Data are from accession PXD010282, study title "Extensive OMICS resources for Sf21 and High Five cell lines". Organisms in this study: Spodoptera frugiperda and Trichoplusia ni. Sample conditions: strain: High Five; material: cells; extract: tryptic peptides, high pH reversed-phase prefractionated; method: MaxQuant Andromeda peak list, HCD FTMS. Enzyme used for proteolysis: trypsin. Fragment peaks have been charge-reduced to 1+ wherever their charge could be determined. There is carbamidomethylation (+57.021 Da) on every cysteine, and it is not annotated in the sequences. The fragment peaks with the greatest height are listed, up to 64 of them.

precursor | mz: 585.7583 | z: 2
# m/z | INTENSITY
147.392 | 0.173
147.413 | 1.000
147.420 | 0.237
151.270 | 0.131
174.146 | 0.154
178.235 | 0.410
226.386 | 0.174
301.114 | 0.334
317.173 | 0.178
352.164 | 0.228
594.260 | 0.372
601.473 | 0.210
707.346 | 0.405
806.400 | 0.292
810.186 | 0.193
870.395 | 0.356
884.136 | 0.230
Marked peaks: 301.114 b3+, 594.260 y5+, 707.346 y6+, 806.400 y7-CH4SO+, 870.395 y7+
Suggested sequence: GDQYINDM[Oxidation]AK [very likely, 90%]
Modified residues: oxidation on M8 | Share of listed intensity explained: 35% | Protein's organism: Trichoplusia ni | Stretches of unproven order: G1-Q3, N6-K10